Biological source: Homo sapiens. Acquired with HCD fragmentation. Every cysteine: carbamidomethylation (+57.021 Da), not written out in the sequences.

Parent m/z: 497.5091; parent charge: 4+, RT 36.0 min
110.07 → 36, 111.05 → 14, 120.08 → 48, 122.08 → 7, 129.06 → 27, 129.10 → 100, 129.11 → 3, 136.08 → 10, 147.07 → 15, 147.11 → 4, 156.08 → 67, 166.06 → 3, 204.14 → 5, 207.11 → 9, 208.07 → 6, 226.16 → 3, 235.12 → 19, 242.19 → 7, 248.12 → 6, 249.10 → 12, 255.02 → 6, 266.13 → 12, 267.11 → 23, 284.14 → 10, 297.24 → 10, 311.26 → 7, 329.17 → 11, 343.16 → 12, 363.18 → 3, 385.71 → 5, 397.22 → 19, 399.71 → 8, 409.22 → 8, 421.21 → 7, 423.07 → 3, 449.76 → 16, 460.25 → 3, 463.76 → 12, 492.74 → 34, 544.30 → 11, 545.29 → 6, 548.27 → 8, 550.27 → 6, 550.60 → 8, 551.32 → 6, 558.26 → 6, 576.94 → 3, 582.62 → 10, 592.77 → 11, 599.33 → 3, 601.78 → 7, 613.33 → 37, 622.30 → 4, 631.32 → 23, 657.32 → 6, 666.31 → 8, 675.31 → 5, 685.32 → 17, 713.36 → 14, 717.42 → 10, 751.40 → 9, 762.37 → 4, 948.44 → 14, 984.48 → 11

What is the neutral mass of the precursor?
A neutral mass of 1986.007 Da follows from (m/z − 1.00728) × 4.

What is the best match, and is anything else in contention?
IKPHQGQHIGEMSFLQH - 99%

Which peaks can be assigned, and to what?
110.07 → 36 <Imm-H>, 111.05 → 14 <?>, 120.08 → 48 <Imm-F>, 122.08 → 7 <?>, 129.06 → 27 <?>, 129.10 → 100 <?>, 129.11 → 3 <?>, 136.08 → 10 <?>, 147.07 → 15 <?>, 147.11 → 4 <?>, 156.08 → 67 <y1>, 166.06 → 3 <?>, 204.14 → 5 <?>, 207.11 → 9 <?>, 208.07 → 6 <?>, 226.16 → 3 <?>, 235.12 → 19 <?>, 242.19 → 7 <b2>, 248.12 → 6 <?>, 249.10 → 12 <?>, 255.02 → 6 <?>, 266.13 → 12 <y2-H2O>, 267.11 → 23 <y2-NH3>, 284.14 → 10 <y2>, 297.24 → 10 <?>, 311.26 → 7 <?>, 329.17 → 11 <?>, 343.16 → 12 <?>, 363.18 → 3 <PHQ internal>, 385.71 → 5 <?>, 397.22 → 19 <y3>, 399.71 → 8 <?>, 409.22 → 8 <b11^3>, 421.21 → 7 <?>, 423.07 → 3 <?>, 449.76 → 16 <?>, 460.25 → 3 <?>, 463.76 → 12 <b8^2>, 492.74 → 34 <?>, 544.30 → 11 <?>, 545.29 → 6 <?>, 548.27 → 8 <?>, 550.27 → 6 <y14^3>, 550.60 → 8 <y14^3 iso1>, 551.32 → 6 <?>, 558.26 → 6 <?>, 576.94 → 3 <?>, 582.62 → 10 <y15^3>, 592.77 → 11 <?>, 599.33 → 3 <?>, 601.78 → 7 <?>, 613.33 → 37 <b11^2>, 622.30 → 4 <?>, 631.32 → 23 <y5>, 657.32 → 6 <?>, 666.31 → 8 <?>, 675.31 → 5 <?>, 685.32 → 17 <PHQGQH internal>, 713.36 → 14 <b13-H2O^2>, 717.42 → 10 <?>, 751.40 → 9 <?>, 762.37 → 4 <y6>, 948.44 → 14 <y8>, 984.48 → 11 <?>